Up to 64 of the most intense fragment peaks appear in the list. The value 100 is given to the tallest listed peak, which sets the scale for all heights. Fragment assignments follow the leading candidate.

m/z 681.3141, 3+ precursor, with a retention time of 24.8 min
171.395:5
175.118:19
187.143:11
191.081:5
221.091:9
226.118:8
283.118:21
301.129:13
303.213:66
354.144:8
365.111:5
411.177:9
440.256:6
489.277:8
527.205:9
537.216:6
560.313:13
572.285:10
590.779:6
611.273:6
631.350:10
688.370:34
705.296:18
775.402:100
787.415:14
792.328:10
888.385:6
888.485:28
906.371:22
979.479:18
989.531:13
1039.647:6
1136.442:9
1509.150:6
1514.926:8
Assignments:
175.118	y1 +R
303.213	y2 +K
489.277	y4 +AD
560.313	y5 +A
631.350	y6 +A
688.370	y7 +G
775.402	y8 +S
888.485	y9 +L
989.531	y10 +T
301.129	b2 +H[Oxidation]F
705.296	b5 +QFE
792.328	b6 +S
906.371	b7 +N
527.205	b8++ +M[Oxidation]
283.118	b2-H2O
411.177	b3-H2O
1136.442	b9-H2O
Putative peptide: H[Oxidation]FQFESNM[Oxidation]TLSGAAADKR (prob. 0.75)

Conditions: Species: Flavobacterium johnsoniae UW101. Sample details: strain: UW101; material: soluble fraction; extract: SDS-PAGE gel bands, trypsin digest. The proteins underwent trypsin digestion. Mass spectrometer: Orbitrap Fusion Lumos.